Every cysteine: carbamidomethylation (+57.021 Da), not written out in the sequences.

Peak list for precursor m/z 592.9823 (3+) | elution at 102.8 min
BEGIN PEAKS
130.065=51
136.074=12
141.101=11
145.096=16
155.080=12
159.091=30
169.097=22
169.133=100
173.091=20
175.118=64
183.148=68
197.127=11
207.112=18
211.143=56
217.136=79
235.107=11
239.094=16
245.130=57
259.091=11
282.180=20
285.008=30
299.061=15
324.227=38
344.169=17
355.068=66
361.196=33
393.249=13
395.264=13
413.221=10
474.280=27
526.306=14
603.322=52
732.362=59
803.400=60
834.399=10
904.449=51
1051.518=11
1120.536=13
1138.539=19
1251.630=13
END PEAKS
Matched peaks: 175.12 y1; 361.20 y2; 474.28 y3; 603.32 y4; 732.36 y5; 803.40 y6; 904.45 y7; 1051.52 y8; 1138.54 y9; 1251.63 y10; 245.13 b2; 413.22 b4; 526.31 b5; 344.17 y2-NH3; 1120.54 y9-H2O; 217.14 a2; 141.10 int(AP-CO); 145.10 int(TA-CO); 155.08 int(TA-H2O); 169.10 int(AP); 173.09 int(TA); 183.15 int(PI-CO); 207.11 int(SF-CO); 211.14 int(PI); 235.11 int(SF); 259.09 int(EE); 282.18 int(API); 324.23 int(PIL); 395.26 int(APIL); 159.09 imm(W)
Putative peptide: LMAPILSFTAEELWR (99%)
Mods: none; Precursor error: -1.7 ppm; Explained intensity: 74%; Bond coverage: 12 of 14; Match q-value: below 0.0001; Source protein: Isoleucine--tRNA ligase (ileS, A0A0K2G8W7); Protein positions: 776-790; Organism: Nitrospira moscoviensis; Observed mass: 1775.925 Da

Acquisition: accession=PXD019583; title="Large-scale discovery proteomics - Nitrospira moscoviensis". This one is from Nitrospira moscoviensis. Sample conditions: run type: fraction series; strain: M-1; genome: NZ_CP011801.1; material: cells; medium: NOB mineral salts medium with nitrite; setting: membrane bioreactor, steady state; extract: soluble protein fraction, high pH reversed-phase fractionated; fraction: high pH fraction 8. Protease for the digest: trypsin. Mass spectrometer: Q Exactive.